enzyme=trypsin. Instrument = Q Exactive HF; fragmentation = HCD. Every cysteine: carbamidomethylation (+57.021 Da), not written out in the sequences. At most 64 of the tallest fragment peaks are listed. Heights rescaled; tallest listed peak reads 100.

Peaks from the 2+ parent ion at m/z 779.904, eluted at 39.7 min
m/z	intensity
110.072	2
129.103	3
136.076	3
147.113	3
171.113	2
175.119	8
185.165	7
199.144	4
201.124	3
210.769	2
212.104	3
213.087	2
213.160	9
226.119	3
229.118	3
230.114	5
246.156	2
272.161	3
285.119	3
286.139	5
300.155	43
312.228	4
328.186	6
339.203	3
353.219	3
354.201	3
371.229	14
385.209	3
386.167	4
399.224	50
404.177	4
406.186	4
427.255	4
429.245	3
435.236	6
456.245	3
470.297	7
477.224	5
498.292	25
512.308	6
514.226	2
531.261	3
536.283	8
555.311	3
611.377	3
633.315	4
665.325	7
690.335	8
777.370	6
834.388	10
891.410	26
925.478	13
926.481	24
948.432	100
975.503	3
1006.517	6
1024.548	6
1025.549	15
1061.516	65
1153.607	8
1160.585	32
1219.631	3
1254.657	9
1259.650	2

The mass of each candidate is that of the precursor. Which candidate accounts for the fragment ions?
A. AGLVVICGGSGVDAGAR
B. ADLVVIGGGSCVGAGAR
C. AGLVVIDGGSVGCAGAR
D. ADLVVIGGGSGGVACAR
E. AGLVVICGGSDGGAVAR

D - ADLVVIGGGSGGVACAR. Ion matches (b and y): 2 for A, 15 for B, 7 for C, 18 for D and 2 for E.

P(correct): 99%
Peak assignments:
171.113,IG internal
175.119,y1+
185.165,LV-CO internal
199.144,VV internal
201.124,DL-CO internal
213.160,LV internal
229.118,DL internal
246.156,y2+
272.161,a3+
300.155,b3+
312.228,LVV internal
328.186,DLV internal
371.229,a4+
399.224,b4+
406.186,y3+
427.255,DLVV internal
470.297,a5+
477.224,y4+
498.292,b5+
531.261,y12++
611.377,b6+
633.315,y6+
690.335,y7+
777.370,y8+
834.388,y9+
891.410,y10+
948.432,y11+
1061.516,y12+
1160.585,y13+
1259.650,y14+